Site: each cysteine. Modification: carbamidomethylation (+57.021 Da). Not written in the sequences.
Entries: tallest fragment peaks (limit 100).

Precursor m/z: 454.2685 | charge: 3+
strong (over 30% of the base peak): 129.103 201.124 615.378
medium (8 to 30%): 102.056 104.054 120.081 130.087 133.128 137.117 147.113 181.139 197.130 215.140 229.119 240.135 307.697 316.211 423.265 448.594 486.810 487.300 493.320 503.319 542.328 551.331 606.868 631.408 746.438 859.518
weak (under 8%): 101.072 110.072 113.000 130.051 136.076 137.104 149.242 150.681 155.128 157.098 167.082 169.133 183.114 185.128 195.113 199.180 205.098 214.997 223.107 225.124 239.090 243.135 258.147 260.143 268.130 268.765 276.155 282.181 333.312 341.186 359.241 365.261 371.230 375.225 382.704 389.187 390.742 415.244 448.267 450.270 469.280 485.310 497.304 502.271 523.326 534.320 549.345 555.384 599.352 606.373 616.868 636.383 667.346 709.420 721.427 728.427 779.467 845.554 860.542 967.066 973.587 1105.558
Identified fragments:
y1 147.11
y2 276.16
y3 375.23
y4 503.32
y5²⁺ 316.21
y6 746.44
y7 859.52
y8²⁺ 486.81
y9²⁺ 551.33
y10²⁺ 615.38
b2 260.14
b3 389.19
b4 502.27
y1-H2O 129.10
y1-NH3 130.09
y2-H2O 258.15
y4-H2O 485.31
y5-NH3²⁺ 307.70
y6-H2O 728.43
y9-H2O²⁺ 542.33
y10-H2O²⁺ 606.37
y10-NH3²⁺ 606.87
b9-H2O²⁺ 534.32
precursor-H2O³⁺ 448.27
precursor-NH3³⁺ 448.59
int(KEI) 371.23
imm E 102.06
imm M 104.05
Call: MKEILDKKVEK - 99%
Modified residues: none
Precursor error: +3.0 ppm
Bond coverage: 10 of 10
Observed mass: 1359.784 Da
Stretches of unproven order: none

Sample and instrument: Source organism: Homo sapiens. Conditions of this sample: extract: whole proteome; method: triplex SILAC (light/medium/heavy), basic reversed-phase fractionation, Q Exactive; silac mix: light DMSO, medium lenalidomide 1 uM, heavy lenalidomide 10 uM; fraction: 12. Fragment ions were generated by HCD.